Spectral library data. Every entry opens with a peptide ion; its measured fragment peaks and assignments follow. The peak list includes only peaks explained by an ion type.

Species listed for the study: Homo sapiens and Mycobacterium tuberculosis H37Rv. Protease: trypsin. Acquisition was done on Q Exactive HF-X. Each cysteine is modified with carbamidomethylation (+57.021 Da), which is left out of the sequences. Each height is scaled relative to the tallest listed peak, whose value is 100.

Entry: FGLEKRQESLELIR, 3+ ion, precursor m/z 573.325
120.081 / 100 Imm-F
785.948 / 48 y13++
700.895 / 38 y11++
175.119 / 36 y1
524.635 / 32 y13+++ isotope
636.374 / 29 y10++
524.301 / 29 y13+++
757.438 / 17 y12++
205.097 / 14 b2
102.055 / 11 Imm-E
730.444 / 10 y6
530.328 / 10 y4
505.628 / 10 y12+++ isotope
505.295 / 9 y12+++
692.388 / 8 y11-NH3++
288.202 / 8 y2
201.123 / 7 int SL
777.437 / 7 y13-NH3++
215.139 / 6 int LE-CO
101.071 / 6 Imm-Q
643.414 / 6 y5
401.287 / 6 y3
177.102 / 5 a2
567.321 / 5 p-H2O+++
243.133 / 5 int LE
ID confidence: firm